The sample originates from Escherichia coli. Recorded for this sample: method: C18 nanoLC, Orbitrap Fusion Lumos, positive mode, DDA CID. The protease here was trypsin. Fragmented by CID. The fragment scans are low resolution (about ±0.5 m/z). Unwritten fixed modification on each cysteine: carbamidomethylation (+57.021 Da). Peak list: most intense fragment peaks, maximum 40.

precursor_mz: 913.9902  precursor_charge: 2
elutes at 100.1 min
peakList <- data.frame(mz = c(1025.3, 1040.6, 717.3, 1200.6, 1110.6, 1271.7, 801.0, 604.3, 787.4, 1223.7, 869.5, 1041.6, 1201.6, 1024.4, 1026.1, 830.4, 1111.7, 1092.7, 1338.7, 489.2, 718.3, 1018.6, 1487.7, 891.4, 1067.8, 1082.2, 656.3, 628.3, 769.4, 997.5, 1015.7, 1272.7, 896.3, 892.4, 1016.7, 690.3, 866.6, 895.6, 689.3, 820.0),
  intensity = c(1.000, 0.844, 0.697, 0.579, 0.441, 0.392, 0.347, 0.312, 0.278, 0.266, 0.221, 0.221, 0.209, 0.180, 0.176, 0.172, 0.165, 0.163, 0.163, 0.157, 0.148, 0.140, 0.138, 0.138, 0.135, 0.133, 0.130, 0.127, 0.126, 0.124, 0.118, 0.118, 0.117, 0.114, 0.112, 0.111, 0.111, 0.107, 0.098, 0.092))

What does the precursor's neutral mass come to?
M = (m/z − 1.00728) × 2 = 1825.966 Da.

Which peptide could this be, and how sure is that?
- LLLSEACPLILDYHVA: confident, 99%

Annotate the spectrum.
489.2 y4, 604.3 y5, 717.3 y6, 718.3 y6 isotope, 769.4 b7-18, 787.4 b7, 801.0 y14^2+, 820.0 b14^2+, 830.4 y7, 869.5 b15^2+, 997.5 b9, 1040.6 y9, 1041.6 y9 isotope, 1092.7 b10-18, 1110.6 b10, 1111.7 b10 isotope, 1200.6 y10, 1201.6 y10 isotope, 1223.7 b11, 1271.7 y11, 1272.7 y11 isotope, 1338.7 b12, 1487.7 y13